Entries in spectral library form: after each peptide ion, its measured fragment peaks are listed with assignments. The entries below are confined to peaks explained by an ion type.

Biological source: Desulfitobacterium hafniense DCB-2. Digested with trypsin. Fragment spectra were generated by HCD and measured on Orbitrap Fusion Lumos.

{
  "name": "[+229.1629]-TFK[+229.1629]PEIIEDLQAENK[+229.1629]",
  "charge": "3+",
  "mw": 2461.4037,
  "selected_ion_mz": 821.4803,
  "ions": [[227.104, 8, "int. PE"], [230.171, 100, "tag ion"], [331.219, 15, "b1"], [340.188, 7, "int. PEI"], [376.278, 23, "y1"], [418.278, 14, "b3 2+"], [478.289, 11, "b2"], [490.321, 32, "y2"], [531.326, 77, "b5 2+"], [587.869, 32, "b6 2+"], [619.365, 27, "y3"], [644.411, 19, "b7 2+"], [690.402, 44, "y4"], [708.933, 15, "b8 2+"], [766.446, 81, "b9 2+"], [801.436, 11, "y5-NH3"], [807.554, 8, "a3"], [818.461, 20, "y5"], [835.549, 20, "b3"], [931.546, 19, "y6"], [1046.573, 11, "y7"], [1061.646, 13, "b5"], [1174.731, 7, "b6"], [1175.617, 11, "y8"], [1288.700, 7, "y9"], [1531.884, 8, "b9"], [1627.882, 6, "y12"]]
}
Confidence: 99%

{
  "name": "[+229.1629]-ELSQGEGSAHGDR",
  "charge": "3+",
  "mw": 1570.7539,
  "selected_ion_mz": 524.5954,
  "ions": [[101.071, 26, "immonium Q"], [102.055, 42, "immonium E"], [110.072, 77, "immonium H"], [158.093, 22, "y1-NH3"], [175.120, 91, "y1"], [187.072, 22, "int. GE"], [209.104, 19, "int. AH"], [230.171, 30, "tag ion"], [242.618, 82, "y4 2+"], [331.220, 36, "a1"], [347.169, 92, "y3"], [359.214, 91, "b1"], [444.304, 18, "a2"], [472.299, 100, "b2"], [484.228, 78, "y4"], [541.321, 59, "b3-H2O"], [555.266, 47, "y5"], [559.331, 95, "b3"], [687.389, 40, "b4"], [699.320, 70, "y7"], [727.388, 23, "b5-NH3"], [744.412, 62, "b5"], [828.364, 25, "y8"], [885.387, 41, "y9"], [930.480, 22, "b7"]]
}
Confidence: 99%